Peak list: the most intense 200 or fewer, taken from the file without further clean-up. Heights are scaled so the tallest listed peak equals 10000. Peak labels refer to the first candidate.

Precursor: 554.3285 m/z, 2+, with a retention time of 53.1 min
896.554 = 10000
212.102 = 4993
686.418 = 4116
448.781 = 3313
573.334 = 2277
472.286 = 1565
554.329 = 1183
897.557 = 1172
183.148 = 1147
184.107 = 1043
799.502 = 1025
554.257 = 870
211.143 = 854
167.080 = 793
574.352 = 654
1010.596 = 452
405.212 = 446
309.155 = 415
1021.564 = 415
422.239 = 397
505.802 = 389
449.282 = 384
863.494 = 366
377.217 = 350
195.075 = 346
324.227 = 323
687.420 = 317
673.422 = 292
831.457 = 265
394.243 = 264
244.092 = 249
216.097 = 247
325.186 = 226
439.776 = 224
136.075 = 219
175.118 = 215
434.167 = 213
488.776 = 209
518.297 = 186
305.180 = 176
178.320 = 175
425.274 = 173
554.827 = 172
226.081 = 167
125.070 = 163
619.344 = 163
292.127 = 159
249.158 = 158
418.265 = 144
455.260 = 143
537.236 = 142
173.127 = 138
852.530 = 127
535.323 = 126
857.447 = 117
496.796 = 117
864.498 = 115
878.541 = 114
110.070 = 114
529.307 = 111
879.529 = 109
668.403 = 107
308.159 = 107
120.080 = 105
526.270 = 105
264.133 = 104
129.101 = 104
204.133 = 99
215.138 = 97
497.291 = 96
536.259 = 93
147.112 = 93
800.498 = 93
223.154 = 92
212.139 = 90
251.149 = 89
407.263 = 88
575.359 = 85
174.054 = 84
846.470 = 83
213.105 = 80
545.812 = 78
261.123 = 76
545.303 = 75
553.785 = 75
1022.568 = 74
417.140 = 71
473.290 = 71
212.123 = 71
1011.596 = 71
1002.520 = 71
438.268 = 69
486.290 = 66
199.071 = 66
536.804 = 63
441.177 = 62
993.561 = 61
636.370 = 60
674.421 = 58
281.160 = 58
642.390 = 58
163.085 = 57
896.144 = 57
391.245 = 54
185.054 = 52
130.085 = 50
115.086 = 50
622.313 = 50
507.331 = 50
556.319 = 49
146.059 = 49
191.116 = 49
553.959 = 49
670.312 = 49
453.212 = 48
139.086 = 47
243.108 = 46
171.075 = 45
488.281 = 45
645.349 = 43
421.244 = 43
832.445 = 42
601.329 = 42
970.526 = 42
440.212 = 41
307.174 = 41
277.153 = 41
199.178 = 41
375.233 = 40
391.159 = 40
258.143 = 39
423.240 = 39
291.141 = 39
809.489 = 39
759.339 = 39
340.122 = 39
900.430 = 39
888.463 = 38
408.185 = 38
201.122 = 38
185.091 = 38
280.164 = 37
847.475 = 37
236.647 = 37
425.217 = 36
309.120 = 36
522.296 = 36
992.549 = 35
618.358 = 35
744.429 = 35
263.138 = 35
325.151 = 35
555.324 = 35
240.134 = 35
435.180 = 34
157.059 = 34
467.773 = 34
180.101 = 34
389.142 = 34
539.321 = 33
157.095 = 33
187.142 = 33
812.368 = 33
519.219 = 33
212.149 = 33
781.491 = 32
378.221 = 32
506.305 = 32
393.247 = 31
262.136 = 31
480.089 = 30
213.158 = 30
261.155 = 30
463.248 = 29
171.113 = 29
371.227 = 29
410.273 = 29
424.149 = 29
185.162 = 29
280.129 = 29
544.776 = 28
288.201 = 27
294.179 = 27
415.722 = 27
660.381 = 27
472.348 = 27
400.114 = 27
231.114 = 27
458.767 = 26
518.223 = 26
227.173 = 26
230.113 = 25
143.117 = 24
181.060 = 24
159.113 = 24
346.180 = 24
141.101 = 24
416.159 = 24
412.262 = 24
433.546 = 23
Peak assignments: 175.118 -> y1 +R | 288.201 -> y2 +I | 375.233 -> y3 +S | 472.286 -> y4 +P | 573.334 -> y5 +T | 686.418 -> y6 +L | 799.502 -> y7 +I | 896.554 -> y8 +P | 448.781 -> y8++ | 1010.596 -> y9 +N | 505.802 -> y9++ | 212.102 -> b2 +PN | 309.155 -> b3 +P | 422.239 -> b4 +I | 535.323 -> b5 +L | 636.370 -> b6 +T | 455.260 -> y4-NH3 | 668.403 -> y6-H2O | 781.491 -> y7-H2O | 391.245 -> y7-H2O++ | 878.541 -> y8-H2O | 879.529 -> y8-NH3 | 439.776 -> y8-H2O++ | 993.561 -> y9-NH3 | 496.796 -> y9-H2O++ | 497.291 -> y9-NH3++ | 195.075 -> b2-NH3 | 291.141 -> b3-H2O | 292.127 -> b3-NH3 | 405.212 -> b4-NH3 | 518.297 -> b5-NH3 | 618.358 -> b6-H2O | 619.344 -> b6-NH3 | 184.107 -> a2 | 281.160 -> a3 | 394.243 -> a4 | 507.331 -> a5 | 545.812 -> precursor-NH3++ | 554.329 -> precursor++ | 157.095 -> int PS-CO | 167.080 -> int PS-H2O | 173.127 -> int SI-CO | 183.148 -> int PI-CO | 185.091 -> int PS | 187.142 -> int LT-CO | 199.178 -> int IL-CO | 201.122 -> int SI | 211.143 -> int PI | 215.138 -> int LT | 227.173 -> int IL | 324.227 -> int PIL | 325.186 -> int NPI | 425.274 -> int PILT | 438.268 -> int NPIL | 423.240 -> b4 13C | 449.282 -> y8++ 13C | 473.290 -> y4 13C | 506.305 -> y9++ 13C | 554.827 -> precursor++ 13C | 555.324 -> precursor++ 13C2 | 687.420 -> y6 13C | 800.498 -> y7 13C | 897.557 -> y8 13C | 1011.596 -> y9 13C
Candidate sequences:
#1 PNPILTPSIR, high
Modifications: none; Precursor mass error: -2.1 ppm; Share of listed intensity explained: 78%; Bond coverage: 9 of 9; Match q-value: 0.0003; Order not fixed by the main ion series: none

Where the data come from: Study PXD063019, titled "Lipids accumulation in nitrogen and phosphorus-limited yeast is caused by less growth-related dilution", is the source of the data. Species listed for the study: Yarrowia lipolytica and Rhodotorula toruloides. Experimental condition: strain: IFO0880; material: cells; method: label-free data-dependent acquisition, Orbitrap Fusion Lumos. The digesting enzyme was trypsin. Ion dissociation was performed by HCD.